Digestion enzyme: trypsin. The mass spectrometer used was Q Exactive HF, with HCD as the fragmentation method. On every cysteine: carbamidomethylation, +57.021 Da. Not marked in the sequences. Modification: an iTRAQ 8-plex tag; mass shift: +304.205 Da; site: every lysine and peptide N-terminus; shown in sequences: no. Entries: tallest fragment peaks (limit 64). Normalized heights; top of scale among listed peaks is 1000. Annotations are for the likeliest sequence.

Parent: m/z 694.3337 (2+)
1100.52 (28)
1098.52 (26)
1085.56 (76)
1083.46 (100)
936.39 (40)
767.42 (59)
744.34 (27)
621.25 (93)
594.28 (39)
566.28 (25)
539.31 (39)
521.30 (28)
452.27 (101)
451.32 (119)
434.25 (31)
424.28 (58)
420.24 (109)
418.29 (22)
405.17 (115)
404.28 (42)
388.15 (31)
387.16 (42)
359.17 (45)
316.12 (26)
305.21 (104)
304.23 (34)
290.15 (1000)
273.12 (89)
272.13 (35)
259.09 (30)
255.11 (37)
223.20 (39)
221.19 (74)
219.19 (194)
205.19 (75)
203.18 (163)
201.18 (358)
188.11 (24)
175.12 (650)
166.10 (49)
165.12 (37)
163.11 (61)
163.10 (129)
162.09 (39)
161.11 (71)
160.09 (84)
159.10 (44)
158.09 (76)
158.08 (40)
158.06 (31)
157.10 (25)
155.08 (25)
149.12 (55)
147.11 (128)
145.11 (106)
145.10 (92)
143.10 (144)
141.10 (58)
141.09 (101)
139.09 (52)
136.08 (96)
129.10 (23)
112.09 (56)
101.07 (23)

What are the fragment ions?
175.12,y1 +R
290.15,y2 +D
405.17,y3 +N(deam)
621.25,y5 +SE
936.39,y8 +SLD
452.27,b1 +F
539.31,b2 +S
767.42,b4 +LD
1098.52,b7 +SEN(deam)
158.09,y1-NH3
272.13,y2-H2O
273.12,y2-NH3
387.16,y3-H2O
388.15,y3-NH3
521.30,b2-H2O
424.28,a1
112.09,immonium R-NH3
305.21,intact tag

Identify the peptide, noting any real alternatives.
FSLDSEN(deam)DR, probability 0.99

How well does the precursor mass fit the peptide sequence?
A theoretical m/z of 694.3358 puts the error at -3.0 ppm.

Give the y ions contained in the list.
y1, y2, y3, y5 and y8.